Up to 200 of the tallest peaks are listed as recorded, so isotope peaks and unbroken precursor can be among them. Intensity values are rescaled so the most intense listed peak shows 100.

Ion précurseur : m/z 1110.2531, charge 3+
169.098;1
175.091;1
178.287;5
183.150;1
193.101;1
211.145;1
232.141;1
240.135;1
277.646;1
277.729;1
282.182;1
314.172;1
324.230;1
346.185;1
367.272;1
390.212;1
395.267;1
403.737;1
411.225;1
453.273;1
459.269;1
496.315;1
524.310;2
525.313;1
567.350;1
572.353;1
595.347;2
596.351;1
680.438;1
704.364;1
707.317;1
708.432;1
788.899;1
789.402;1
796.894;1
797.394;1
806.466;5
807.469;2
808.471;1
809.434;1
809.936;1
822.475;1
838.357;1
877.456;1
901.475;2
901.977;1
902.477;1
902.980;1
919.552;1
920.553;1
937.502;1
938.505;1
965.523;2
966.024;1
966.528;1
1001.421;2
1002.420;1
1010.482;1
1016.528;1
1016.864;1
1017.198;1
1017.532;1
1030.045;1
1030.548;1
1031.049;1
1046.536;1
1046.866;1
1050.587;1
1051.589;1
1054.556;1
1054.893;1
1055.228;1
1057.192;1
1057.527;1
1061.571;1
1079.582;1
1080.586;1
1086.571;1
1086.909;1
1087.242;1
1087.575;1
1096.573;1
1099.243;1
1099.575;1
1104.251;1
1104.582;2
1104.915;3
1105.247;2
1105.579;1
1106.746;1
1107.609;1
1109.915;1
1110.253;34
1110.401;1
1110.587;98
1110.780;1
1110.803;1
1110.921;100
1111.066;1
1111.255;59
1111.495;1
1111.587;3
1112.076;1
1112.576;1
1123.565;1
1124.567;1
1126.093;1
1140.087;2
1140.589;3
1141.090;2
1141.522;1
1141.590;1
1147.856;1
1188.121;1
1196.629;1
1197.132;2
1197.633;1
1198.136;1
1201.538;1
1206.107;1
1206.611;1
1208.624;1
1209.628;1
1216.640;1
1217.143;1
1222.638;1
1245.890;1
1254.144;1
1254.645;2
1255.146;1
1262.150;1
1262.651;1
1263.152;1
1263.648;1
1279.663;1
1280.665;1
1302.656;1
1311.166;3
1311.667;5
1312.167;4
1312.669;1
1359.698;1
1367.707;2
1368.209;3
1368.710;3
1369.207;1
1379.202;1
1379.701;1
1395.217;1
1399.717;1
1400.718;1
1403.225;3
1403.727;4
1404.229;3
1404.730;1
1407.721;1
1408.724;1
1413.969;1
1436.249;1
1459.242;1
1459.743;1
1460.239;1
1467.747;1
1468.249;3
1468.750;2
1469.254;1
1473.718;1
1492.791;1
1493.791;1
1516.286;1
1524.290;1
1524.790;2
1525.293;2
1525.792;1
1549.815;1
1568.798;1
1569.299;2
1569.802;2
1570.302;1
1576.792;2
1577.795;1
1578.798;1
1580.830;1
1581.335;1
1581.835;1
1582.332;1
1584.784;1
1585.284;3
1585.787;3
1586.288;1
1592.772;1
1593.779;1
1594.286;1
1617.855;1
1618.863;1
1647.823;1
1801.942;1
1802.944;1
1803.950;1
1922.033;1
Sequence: APILEALNDLGYEKPSPIQAEC(+57.02)IPHLLNGR (prob. 99%)
Mods: carbamidomethylation on C22
Elemental formula: C148H238N40O45S
Calculated monoisotopic mass: 3327.7285 Da
Explained intensity: 91%
Bond coverage: 25 of 29
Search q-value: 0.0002
Precursor neutral mass: 3327.737 Da
Order not fixed by the main ion series: P15-S16, P17-I18, P24-H25, G29-R30
Ions assigned:
1110.921,precursor+++ 2nd isotope
1110.587,precursor+++ isotope
1111.255,precursor+++ 3rd isotope
1110.253,precursor+++
806.466,y7
1311.667,y23++ isotope
1403.727,y25++ isotope
1312.167,y23++ 2nd isotope
1104.915,precursor-NH3+++ isotope
1368.209,y24++ isotope
1404.229,y25++ 2nd isotope
1140.589,y20++ isotope
1311.166,y23++
1403.225,y25++
1368.710,y24++ 2nd isotope
1468.249,y26++ isotope
1140.087,y20++
1105.247,precursor-NH3+++ 2nd isotope
1197.132,y21++ isotope
1524.790,y27++ isotope
1141.090,y20++ 2nd isotope
901.475,y16++
807.469,y7 isotope
1254.645,y22++ isotope
1569.299,b29-NH3++
1468.750,y26++ 2nd isotope
1367.707,y24++
1104.582,precursor-NH3+++
595.347,b6
965.523,y17++
1525.293,y27++ 2nd isotope
1569.802,b29-NH3++ isotope
524.310,b5
1196.629,y21++
1254.144,y22++
1467.747,y26++
1197.633,y21++ 2nd isotope
966.024,y17++ isotope
1802.944,y16 isotope
1801.942,y16
282.182,b3
1079.582,y9
1524.290,y27++
901.977,y16++ isotope
1279.663,y11
1255.146,y22++ 2nd isotope
1469.254,y26++ 3rd isotope
1581.335,y28++ isotope
708.432,b7
937.502,b9
395.267,b4
1312.669,y23++ 3rd isotope
1404.730,y25++ 3rd isotope
1105.579,precursor-NH3+++ 3rd isotope
1570.302,b29-NH3++ 2nd isotope
1262.651,b23++ isotope
1459.242,y26-NH3++
1017.198,y27+++ 2nd isotope
169.098,b2
1208.624,y10
346.185,y3
1280.665,y11 isotope
1141.590,y20++ 3rd isotope
459.269,y4
1087.242,y29+++ 2nd isotope
1030.045,y18++
902.477,y16++ 2nd isotope
403.737,y7++
1399.717,b13
1459.743,y26-NH3++ isotope
809.434,y14++
1408.724,y12 isotope
1080.586,y9 isotope
1407.721,y12
1302.656,y23-NH3++
324.230,int PIL
919.552,y8
1087.575,y29+++ 3rd isotope
1581.835,y28++ 2nd isotope
1030.548,y18++ isotope
1016.864,y27+++ isotope
1086.909,y29+++ isotope
453.273,int PILE
1580.830,y28++
183.150,int PI-CO
1525.792,y27++ 3rd isotope
1104.251,precursor-H2O+++
1263.152,b23++ 2nd isotope
966.528,y17++ 2nd isotope
1803.950,y16 2nd isotope
1209.628,y10 isotope
1618.863,y14 isotope
1198.136,y21++ 3rd isotope
1017.532,y27+++ 3rd isotope
596.351,b6 isotope
1582.332,y28++ 3rd isotope
1262.150,b23++
1617.855,y14
1369.207,y24++ 3rd isotope
572.353,y5
367.272,a4
314.172,int LEA
1379.701,b25++ isotope
232.141,y2
809.936,y14++ isotope
525.313,b5 isotope
211.145,int PI
704.364,y12++
1086.571,y29+++
938.505,b9 isotope
822.475,b8
1400.718,b13 isotope
808.471,y7 2nd isotope
680.438,a7
1379.202,b25++
1051.589,b10 isotope
1016.528,y27+++
1031.049,y18++ 2nd isotope
496.315,a5
1050.587,b10
1263.648,b23++ 3rd isotope
920.553,y8 isotope
567.350,a6
1107.609,b11
1922.033,b18
1460.239,y26-NH3++ 2nd isotope
1188.121,y21-NH3++
902.980,y16++ 3rd isotope

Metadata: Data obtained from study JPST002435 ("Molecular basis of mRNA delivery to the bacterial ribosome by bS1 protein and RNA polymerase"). Sample origin: Escherichia coli. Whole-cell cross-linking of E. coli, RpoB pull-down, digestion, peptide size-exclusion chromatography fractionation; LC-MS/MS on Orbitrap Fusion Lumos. Recorded for this sample: fraction: peptide SEC fraction 6. The protease here was trypsin. Spectra from Orbitrap Fusion Lumos, fragmentation method HCD.